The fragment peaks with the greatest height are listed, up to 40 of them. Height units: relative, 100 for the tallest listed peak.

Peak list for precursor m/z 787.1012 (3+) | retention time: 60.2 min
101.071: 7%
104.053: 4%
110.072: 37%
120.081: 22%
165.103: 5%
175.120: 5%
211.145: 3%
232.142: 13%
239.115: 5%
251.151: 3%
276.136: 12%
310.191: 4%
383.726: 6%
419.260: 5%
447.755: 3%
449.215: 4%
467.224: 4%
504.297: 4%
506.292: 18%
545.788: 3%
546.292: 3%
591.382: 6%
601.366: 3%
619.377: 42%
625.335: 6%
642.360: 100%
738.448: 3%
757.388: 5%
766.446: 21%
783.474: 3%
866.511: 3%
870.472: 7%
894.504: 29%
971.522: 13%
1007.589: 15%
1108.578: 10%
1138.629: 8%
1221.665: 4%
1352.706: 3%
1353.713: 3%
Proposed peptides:
* [TMTpro]-NSIFQLMIHTLDPLAEGR, 0.99
PTMs: a TMTpro tag on the N-terminus; Bonds covered: 14 of 17; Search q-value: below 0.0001; Residues whose order the peaks leave open: P13-E16
Peaks accounted for:
101.071: 7% imm(Q)
104.053: 4% imm(M)
110.072: 37% imm(H)
120.081: 22% imm(F)
165.103: 5% unknown
175.120: 5% y(1)
211.145: 3% internal PL
232.142: 13% y(2)
239.115: 5% internal HT
251.151: 3% internal IH
276.136: 12% internal FQ
310.191: 4% unknown
383.726: 6% unknown
419.260: 5% b(1)
447.755: 3% unknown
449.215: 4% unknown
467.224: 4% internal HTLD
504.297: 4% unknown
506.292: 18% b(2)
545.788: 3% y(10)-18^2
546.292: 3% y(10)-18^2 M+1
591.382: 6% a(3)
601.366: 3% b(3)-18
619.377: 42% b(3)
625.335: 6% y(6)-17
642.360: 100% y(6)
738.448: 3% a(4)
757.388: 5% y(7)
766.446: 21% b(4)
783.474: 3% unknown
866.511: 3% a(5)
870.472: 7% y(8)
894.504: 29% b(5)
971.522: 13% y(9)
1007.589: 15% b(6)
1108.578: 10% y(10)
1138.629: 8% b(7)
1221.665: 4% y(11)
1352.706: 3% y(12)
1353.713: 3% y(12) M+1

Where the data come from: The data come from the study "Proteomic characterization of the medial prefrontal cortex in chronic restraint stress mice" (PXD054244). This sample is of Mus musculus origin. Recorded for this sample: material: medial prefrontal cortex. Digest: trypsin. These spectra were measured on Orbitrap Fusion Lumos.